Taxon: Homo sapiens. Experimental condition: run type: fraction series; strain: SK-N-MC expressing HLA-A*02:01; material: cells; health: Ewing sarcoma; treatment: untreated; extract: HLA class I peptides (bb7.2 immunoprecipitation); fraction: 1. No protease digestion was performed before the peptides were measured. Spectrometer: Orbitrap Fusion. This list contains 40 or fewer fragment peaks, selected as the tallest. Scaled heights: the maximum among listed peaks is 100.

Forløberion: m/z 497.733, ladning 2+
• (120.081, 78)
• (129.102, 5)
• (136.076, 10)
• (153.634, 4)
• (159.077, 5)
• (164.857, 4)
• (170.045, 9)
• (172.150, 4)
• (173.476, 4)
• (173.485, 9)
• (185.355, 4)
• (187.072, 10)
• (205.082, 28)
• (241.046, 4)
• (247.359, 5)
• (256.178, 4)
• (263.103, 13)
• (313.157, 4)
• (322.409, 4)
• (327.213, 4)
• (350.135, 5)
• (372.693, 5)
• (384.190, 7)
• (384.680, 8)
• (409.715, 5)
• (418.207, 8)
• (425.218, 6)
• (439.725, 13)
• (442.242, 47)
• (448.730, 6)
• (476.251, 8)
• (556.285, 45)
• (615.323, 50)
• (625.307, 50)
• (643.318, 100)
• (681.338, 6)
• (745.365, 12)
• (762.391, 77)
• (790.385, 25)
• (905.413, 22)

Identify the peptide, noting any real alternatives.
RVADNSFDA - firm

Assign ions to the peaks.
205.082 -> y(2) +DA | 256.178 -> b(2) +RV | 327.213 -> b(3) +A | 442.242 -> b(4) +D | 556.285 -> b(5) +N | 643.318 -> b(6) +S | 790.385 -> b(7) +F | 905.413 -> b(8) +D | 187.072 -> y(2)-H2O | 425.218 -> b(4)-NH3 | 625.307 -> b(6)-H2O | 313.157 -> b(6)-H2O 2+ | 615.323 -> a(6) | 762.391 -> a(7) | 263.103 -> internal-FD | 350.135 -> internal-SFD | 120.081 -> imm. F

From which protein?
Nucleolar and coiled-body phosphoprotein 1 (NOLC1, Q14978), residues 638 to 646.

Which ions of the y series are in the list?
y2.

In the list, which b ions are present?
b2, b3, b4, b5, b6, b7 and b8.

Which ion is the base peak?
You are looking at b(6) at m/z 643.318, which corresponds to the first 6 residues (RVADNS), charge 1+.